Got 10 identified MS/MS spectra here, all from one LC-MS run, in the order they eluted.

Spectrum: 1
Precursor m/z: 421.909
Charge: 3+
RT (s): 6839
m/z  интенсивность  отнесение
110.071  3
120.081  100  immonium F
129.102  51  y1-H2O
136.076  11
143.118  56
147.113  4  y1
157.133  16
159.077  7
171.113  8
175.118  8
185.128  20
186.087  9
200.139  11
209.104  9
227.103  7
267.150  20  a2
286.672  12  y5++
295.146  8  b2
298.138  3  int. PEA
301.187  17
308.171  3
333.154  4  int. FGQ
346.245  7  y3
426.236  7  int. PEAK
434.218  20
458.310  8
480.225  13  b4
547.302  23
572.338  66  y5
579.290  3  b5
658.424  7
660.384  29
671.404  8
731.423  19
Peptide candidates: {"FFGQVLPEAKK": "almost certain"}
Modifications: none | Intensity explained: 50% | Backbone bonds with an ion: 6 of 10

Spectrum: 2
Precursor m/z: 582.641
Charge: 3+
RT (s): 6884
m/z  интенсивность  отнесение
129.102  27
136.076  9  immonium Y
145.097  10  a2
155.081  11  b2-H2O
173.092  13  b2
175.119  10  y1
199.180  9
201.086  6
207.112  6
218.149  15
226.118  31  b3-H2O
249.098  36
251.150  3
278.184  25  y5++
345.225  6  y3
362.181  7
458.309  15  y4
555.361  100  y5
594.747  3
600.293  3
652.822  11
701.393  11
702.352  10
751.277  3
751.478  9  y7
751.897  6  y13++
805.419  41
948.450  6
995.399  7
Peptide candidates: {"ATAYSEKDEPVPLGLR": "highly likely"}
Modifications: none | Intensity explained: 55% | Backbone bonds with an ion: 7 of 15

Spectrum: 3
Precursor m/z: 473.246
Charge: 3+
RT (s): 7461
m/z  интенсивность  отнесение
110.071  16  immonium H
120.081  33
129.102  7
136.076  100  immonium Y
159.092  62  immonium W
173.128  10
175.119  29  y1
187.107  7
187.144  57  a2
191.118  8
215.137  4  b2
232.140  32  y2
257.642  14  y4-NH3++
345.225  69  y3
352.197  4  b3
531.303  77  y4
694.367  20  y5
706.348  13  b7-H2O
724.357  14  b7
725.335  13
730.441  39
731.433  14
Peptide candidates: {"TLHAETAYWIGR": "almost certain"}
Modifications: none | Intensity explained: 80% | Backbone bonds with an ion: 7 of 11

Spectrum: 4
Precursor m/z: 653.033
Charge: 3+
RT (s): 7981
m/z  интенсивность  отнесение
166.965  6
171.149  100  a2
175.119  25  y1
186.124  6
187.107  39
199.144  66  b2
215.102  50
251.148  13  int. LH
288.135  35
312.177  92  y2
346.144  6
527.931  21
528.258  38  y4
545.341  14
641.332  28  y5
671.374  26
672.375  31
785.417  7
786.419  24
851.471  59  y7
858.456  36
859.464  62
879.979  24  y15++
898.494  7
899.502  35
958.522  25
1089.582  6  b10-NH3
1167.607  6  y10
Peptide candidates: {"VVVLELHSTQPLITDHR": "highly likely"}
Modifications: none | Intensity explained: 52% | Backbone bonds with an ion: 7 of 16

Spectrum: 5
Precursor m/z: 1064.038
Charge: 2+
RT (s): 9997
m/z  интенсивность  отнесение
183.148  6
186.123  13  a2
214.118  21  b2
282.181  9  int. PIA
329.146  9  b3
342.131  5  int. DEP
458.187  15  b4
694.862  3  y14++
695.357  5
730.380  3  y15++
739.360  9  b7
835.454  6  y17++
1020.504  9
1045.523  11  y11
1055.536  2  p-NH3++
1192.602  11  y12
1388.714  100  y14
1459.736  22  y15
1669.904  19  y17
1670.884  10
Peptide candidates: {"NVDEPIAPVFGNNVDIGTGAK": "highly likely"}
Modifications: none | Intensity explained: 89% | Backbone bonds with an ion: 7 of 20

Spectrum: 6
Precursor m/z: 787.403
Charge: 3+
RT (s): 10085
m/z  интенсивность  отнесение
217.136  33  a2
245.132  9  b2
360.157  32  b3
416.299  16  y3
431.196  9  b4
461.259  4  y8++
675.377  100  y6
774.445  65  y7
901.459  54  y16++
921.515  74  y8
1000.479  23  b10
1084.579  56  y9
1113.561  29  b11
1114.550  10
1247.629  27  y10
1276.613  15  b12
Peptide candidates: {"MLDAKPADGTLYYFVGSDKLR": "almost certain"}
Modifications: none | Intensity explained: 98% | Backbone bonds with an ion: 11 of 20

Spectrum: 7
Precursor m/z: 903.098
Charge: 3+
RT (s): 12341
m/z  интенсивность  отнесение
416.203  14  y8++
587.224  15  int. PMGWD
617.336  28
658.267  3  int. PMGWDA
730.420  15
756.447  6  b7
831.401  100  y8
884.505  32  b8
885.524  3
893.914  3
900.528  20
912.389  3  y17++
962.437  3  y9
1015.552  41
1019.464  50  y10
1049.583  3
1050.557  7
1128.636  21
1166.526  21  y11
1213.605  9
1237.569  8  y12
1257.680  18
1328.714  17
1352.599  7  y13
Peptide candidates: {"MLGKNVLQPMGWDAFGMPAENAAMK": "highly likely"}
Modifications: none | Intensity explained: 59% | Backbone bonds with an ion: 8 of 24

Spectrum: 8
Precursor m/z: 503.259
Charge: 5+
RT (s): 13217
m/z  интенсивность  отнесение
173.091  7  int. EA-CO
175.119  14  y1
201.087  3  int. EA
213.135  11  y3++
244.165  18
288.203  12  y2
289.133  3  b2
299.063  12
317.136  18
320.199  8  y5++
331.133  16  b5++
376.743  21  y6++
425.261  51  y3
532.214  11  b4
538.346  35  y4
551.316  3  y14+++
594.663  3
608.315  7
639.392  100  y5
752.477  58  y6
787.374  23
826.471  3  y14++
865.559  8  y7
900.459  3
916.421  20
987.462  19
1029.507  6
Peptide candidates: {"C[+57.0215]KNEEAEAERVAMEILTLHLR": "almost certain"}
Modifications: carbamidomethylation on C1 | Intensity explained: 74% | Backbone bonds with an ion: 11 of 20

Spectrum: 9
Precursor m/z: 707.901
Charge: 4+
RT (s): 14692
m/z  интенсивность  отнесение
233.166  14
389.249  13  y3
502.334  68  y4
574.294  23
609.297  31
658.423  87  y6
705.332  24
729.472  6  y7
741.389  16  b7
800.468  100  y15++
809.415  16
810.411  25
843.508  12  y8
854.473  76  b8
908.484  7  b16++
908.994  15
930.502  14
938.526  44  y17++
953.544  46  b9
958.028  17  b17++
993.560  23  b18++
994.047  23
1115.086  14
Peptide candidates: {"VGERDLALVFEPGRYIVANAGVLLTR": "highly likely"}
Modifications: none | Intensity explained: 72% | Backbone bonds with an ion: 11 of 25

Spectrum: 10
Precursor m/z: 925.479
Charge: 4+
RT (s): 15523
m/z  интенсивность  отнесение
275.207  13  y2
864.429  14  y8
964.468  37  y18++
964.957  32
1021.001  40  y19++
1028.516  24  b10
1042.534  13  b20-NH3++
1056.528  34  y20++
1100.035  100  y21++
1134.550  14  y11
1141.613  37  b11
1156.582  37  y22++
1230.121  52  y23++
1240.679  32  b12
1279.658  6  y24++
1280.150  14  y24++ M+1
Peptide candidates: {"VVKEGVVSDDIVFLSAIEEADHVIAQASAAMNDKK": "highly likely"}
Modifications: none | Intensity explained: 94% | Backbone bonds with an ion: 11 of 34

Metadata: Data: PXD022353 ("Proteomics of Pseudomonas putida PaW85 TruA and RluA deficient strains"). The sample under study is from Pseudomonas putida KT2440. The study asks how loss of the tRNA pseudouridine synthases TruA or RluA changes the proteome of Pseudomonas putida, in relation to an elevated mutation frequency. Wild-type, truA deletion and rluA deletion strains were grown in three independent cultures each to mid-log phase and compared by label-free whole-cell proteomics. Sample conditions: strain: PaW85 (KT2440 isogenic); material: whole cells; genotype: truA deletion; medium: M9 glucose + casamino acids; time: mid-log phase. For digestion, trypsin was used. For these measurements the instrument was LTQ Orbitrap XL.